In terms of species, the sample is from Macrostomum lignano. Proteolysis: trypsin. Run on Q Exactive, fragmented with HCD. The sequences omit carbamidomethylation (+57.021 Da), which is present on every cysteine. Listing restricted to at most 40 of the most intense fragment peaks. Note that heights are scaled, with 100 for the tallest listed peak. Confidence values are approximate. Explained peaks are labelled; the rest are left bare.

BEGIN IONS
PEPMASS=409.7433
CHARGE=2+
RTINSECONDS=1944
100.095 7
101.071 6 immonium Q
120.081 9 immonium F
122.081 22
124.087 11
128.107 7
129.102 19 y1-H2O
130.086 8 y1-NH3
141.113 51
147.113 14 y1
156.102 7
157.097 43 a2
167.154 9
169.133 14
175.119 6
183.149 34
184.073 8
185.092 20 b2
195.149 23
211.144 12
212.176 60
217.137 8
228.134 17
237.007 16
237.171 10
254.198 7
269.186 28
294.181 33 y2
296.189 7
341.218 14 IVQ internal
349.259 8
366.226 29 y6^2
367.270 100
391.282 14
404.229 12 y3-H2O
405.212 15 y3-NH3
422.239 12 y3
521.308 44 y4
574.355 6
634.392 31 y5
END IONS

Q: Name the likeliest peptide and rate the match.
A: SPIVQFK (confidence 0.99)